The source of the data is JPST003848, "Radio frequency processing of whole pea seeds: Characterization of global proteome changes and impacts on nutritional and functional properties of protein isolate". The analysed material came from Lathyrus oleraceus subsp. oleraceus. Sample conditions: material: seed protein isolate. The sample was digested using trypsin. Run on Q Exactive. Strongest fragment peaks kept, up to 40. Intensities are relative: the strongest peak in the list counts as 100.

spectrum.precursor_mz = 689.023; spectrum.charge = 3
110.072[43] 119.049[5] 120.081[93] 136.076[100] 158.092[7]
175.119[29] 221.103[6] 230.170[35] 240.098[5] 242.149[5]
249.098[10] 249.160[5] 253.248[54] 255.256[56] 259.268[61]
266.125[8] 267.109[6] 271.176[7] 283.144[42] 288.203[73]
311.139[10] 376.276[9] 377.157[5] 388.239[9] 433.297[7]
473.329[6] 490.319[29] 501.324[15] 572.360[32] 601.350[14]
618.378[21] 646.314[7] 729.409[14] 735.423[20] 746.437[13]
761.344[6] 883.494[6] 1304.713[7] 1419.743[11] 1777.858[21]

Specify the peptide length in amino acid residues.
Peptide length = 16 residues.

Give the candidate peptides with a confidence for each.
(tmt)-GTIAYLANRDDNEDLR [almost certain, 99%]

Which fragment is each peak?
imm Y 136.076; y1-NH3 158.092; y1 175.119; tag ion 230.170; y2-NH3 271.176; y2 288.203; b2 388.239; a3 473.329; b3 501.324; b4 572.360; y5 646.314; b5 735.423; y6 761.344; b10 1304.713; b11 1419.743; b14 1777.858